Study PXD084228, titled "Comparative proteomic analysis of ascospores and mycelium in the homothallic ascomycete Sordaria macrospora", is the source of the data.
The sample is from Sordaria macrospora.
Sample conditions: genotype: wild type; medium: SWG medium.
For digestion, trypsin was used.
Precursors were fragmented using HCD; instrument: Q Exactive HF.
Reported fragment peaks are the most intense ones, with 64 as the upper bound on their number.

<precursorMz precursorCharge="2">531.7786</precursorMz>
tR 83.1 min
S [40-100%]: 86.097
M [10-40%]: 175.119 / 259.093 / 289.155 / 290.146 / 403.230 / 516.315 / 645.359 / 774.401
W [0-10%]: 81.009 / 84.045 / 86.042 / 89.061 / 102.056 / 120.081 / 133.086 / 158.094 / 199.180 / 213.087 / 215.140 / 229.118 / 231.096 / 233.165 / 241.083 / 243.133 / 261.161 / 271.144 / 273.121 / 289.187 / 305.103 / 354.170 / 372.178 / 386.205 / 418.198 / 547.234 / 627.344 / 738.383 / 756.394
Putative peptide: (+27.99)-FIEELIDR
Confidence in the match: 0.85
Mods: formylation on the N-terminus | Calculated mass: 1061.5393 Da | Precursor mass error: +3.1 ppm | Bonds covered: 6 of 7 | Protein match: Citrate synthase (SMACR_02401, A0A8S8ZFM5) | Protein positions: 155-162 | Observed mass: 1061.543 Da | Order not fixed by the main ion series: F1-I2
Peak labels: 175.119 y1 +R, 290.146 y2 +D, 403.230 y3 +I, 516.315 y4 +L, 645.359 y5 +E, 774.401 y6 +E, 289.155 b2 +(+27.99)-FI, 418.198 b3 +E, 158.094 y1-NH3, 273.121 y2-NH3, 386.205 y3-NH3, 627.344 y5-H2O, 756.394 y6-H2O, 271.144 b2-H2O, 261.161 a2, 215.140 int(IE-CO), 229.118 int(ID), 231.096 int(EE-CO), 241.083 int(EE-H2O), 243.133 int(IE), 259.093 int(EE), 354.170 int(IEE-H2O), 372.178 int(IEE), 84.045 E-H2O immonium, 86.097 L/I immonium, 102.056 E immonium, 120.081 F immonium